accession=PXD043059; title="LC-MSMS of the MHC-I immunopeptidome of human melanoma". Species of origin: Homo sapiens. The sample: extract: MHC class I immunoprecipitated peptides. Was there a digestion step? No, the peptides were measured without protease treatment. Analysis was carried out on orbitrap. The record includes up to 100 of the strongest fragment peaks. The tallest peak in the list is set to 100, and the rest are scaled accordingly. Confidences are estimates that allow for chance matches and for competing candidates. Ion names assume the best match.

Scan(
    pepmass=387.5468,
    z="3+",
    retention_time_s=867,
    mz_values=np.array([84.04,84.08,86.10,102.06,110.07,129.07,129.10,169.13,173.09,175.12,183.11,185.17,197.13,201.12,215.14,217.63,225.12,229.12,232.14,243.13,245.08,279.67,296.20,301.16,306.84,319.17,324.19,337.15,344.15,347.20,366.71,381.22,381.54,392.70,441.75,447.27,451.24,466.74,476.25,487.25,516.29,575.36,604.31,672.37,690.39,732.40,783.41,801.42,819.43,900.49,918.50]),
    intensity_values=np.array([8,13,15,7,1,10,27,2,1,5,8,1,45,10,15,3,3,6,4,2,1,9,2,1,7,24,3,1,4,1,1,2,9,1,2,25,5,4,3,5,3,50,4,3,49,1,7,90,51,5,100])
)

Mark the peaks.
y_1 +R (175.12) | y_2 +G (232.14) | y_3 +S (319.17) | y_4 +K (447.27) | y_5 +K (575.36) | y_6 +D (690.39) | y_7 +E (819.43) | y_8 +V (918.50) | y_8+++ (306.84) | y_9++ +I (516.29) | b_2 +EI (243.13) | y_3-H2O (301.16) | y_5-NH3++ (279.67) | y_6-H2O (672.37) | y_7-H2O (801.42) | y_8-H2O (900.49) | y_8-NH3++ (451.24) | b_2-H2O (225.12) | b_3-H2O (324.19) | a_1 (102.06) | a_2 (215.14) | precursor-H2O+++ (381.54) | int(VE-CO) (201.12) | int(VE) (229.12) | int(ED) (245.08) | int(VED) (344.15) | immonium E-H2O (84.04) | immonium K-NH3 (84.08) | immonium L/I (86.10)

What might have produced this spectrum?
EIVEDKKSGR 99%